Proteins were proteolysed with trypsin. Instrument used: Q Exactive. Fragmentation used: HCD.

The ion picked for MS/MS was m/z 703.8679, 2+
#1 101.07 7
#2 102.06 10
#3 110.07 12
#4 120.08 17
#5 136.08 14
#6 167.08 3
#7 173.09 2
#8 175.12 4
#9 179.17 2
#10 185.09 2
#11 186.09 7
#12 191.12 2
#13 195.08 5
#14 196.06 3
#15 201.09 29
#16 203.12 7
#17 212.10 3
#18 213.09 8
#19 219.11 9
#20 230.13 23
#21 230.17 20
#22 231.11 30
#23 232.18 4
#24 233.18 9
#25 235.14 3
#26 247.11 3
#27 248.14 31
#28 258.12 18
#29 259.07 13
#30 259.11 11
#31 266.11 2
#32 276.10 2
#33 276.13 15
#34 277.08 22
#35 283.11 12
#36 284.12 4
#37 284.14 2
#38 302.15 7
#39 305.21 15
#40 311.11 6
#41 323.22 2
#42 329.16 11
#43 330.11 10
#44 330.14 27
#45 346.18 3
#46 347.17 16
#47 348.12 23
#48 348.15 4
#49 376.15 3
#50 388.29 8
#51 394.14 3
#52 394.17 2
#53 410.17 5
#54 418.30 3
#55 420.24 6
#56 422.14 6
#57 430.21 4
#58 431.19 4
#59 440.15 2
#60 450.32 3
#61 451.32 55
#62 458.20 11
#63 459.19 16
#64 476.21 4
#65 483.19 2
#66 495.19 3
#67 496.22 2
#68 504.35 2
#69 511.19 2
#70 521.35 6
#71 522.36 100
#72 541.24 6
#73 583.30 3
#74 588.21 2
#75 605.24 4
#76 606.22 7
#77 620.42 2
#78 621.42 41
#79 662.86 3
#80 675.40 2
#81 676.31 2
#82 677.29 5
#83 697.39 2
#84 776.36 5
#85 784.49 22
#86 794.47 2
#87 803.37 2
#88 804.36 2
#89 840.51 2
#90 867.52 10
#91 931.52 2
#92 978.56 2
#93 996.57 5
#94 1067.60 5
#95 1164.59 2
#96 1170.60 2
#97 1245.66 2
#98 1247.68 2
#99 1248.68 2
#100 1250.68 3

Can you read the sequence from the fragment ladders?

Precursor (2+) at m/z 703.8679: neutral mass 1405.721 Da.

y ions, from the C-terminus, starting at water plus a proton (19.018):
y1 451.32: +432.30 = K(+304.21)
y2 522.36: +71.04 = A
y3 621.42: +99.06 = V
y4 784.49: +163.07 = Y
y5 931.52: +147.03 = M(+15.99)
Final y -> MH+: 475.21 = residues not identified by this step

b ladder as read from the N-terminus, with a proton (1.007) as the base:
b2 276.13: +275.12 = maybe F + Q; order not shown
b3 347.17: +71.04 = A
b4 476.21: +129.04 = E

Sequence with mass gaps: <275.12>AEM(ox)YVAK(tmtpro).

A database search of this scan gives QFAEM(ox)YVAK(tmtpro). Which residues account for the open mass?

275.12 Da is QF, whose residues add up to 275.127.
The whole peptide comes to 1405.724 Da, against 1405.721 measured.

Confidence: 99%
Peak identities: a1 at 101.07; imm. E at 102.06; imm. F at 120.08; imm. Y at 136.08; int(AE-CO) at 173.09; int(FA-CO) at 191.12; int(AE) at 201.09; int(FA) at 219.11; a2 at 248.14; b2-H2O at 258.12; int(EM(ox)-H2O) at 259.07; b2-NH3 at 259.11; b2 at 276.13; int(EM(ox)) at 277.08; int(M(ox)Y-CO) at 283.11; tag ion at 305.21; int(M(ox)Y) at 311.11; b3-H2O at 329.16; int(AEM(ox)-H2O) at 330.11; b3-NH3 at 330.14; b3 at 347.17; int(AEM(ox)) at 348.12; int(FAE) at 348.15; int(M(ox)YV) at 410.17; int(EM(ox)Y-H2O) at 422.14; int(EM(ox)Y) at 440.15; y1 at 451.32; b4-H2O at 458.20; b4-NH3 at 459.19; b4 at 476.21; int(FAEM(ox)) at 495.19; y2-H2O at 504.35; int(AEM(ox)Y) at 511.19; y2 at 522.36; b5-H2O at 605.24; b5-NH3 at 606.22; y3 at 621.42; y4 at 784.49; y5-CH4SO at 867.52; y5 at 931.52; y6-CH4SO at 996.57; y7-CH4SO at 1067.60